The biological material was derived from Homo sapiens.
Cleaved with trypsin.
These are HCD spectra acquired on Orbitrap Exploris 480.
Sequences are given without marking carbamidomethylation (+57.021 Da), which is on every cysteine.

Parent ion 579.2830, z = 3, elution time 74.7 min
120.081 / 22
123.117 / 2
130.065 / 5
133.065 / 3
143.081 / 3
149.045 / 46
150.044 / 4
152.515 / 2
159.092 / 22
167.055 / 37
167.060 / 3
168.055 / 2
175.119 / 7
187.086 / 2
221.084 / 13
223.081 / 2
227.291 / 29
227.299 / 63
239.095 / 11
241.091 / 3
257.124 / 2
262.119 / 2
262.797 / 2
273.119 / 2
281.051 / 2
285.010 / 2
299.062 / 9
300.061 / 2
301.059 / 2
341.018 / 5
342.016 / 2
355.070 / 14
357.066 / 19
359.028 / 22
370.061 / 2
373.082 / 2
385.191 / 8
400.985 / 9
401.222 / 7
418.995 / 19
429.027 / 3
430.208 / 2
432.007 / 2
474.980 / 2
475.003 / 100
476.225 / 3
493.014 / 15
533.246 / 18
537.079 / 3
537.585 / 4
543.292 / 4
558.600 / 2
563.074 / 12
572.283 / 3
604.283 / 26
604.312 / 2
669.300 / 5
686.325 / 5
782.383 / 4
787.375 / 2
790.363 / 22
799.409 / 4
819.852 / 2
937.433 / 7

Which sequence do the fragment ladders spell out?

Since the precursor at m/z 579.2830 has charge 3+, its neutral mass is 1734.827 Da.

y ladder as read from the C-terminus, with water plus a proton (19.018) as the base:
y1 175.119: +156.101 = R
y3 476.225: +301.106 = perhaps D + W (order unknown)
y4 533.246: +57.021 = G
y5 604.283: +71.037 = A
y6 790.363: +186.080 = W
y7 937.433: +147.070 = F
Subtract the last y ion from the whole peptide (MH+): 798.40 = an unassigned stretch

b ladder from the N-terminus, baseline proton = 1.007:
b2 143.081: +142.074 = maybe A + A
b3 257.124: +114.043 = N
b? 572.283: +315.159 = an unassigned stretch
b? 686.325: +114.042 = N
b? 799.409: +113.084 = L/I

From these steps alone: (142.074 Da)N(315.159 Da)NLFWAG(301.106 Da)R. L is written for L/I.

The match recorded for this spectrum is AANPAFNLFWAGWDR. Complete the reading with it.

142.074: AA, 142.074 by calculation
315.159: PAF, 315.158 by calculation
301.106: WD, 301.106 by calculation
Calculated mass 1734.827 Da; observed 1734.827 Da.

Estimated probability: 99%
Matched peaks:
120.08 imm. F
143.08 b2
159.09 imm. W
175.12 y1
257.12 b3
273.12 y2-NH3
430.21 int. NPAF
476.23 y3
533.25 y4
543.29 int. PAFNL
572.28 b6
604.28 y5
669.30 b7-NH3
686.33 b7
782.38 b8-NH3
790.36 y6
799.41 b8
937.43 y7